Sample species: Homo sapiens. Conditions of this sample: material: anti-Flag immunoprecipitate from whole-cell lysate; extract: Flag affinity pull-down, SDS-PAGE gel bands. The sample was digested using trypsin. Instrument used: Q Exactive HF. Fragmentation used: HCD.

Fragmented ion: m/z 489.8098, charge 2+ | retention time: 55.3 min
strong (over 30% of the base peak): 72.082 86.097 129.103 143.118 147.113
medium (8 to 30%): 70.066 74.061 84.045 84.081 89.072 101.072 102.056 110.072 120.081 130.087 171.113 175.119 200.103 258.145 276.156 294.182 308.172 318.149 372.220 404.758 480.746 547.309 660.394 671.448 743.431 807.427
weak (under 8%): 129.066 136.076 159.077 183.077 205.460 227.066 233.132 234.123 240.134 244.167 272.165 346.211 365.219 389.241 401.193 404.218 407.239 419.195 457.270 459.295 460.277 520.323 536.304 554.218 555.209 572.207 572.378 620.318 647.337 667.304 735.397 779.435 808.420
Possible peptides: {"[Carbamidomethyl]-IHVILAQK": "90%"}
Modifications: carbamidomethylation on the N-terminus
Formula: C45H79N13O11
Matched intensity: 55%
Cleavages seen: 6 of 7
Organism: Homo sapiens
Neutral mass: 977.605 Da
Order not shown by the fragments: A6-Q7
Fragment annotation: 72.082: imm(V), 84.045: imm(Q-NH3), 84.081: imm(K-NH3), 86.097: imm(L/I), 101.072: imm(Q), 110.072: imm(H), 129.103: y1-H2O, 130.087: y1-NH3, 143.118: a1, 147.113: y1, 171.113: b1, 200.103: int. AQ, 258.145: y2-NH3, 308.172: b2, 346.211: y3, 404.758: y7²⁺, 407.239: b3, 459.295: y4, 520.323: b4, 572.378: y5, 671.448: y6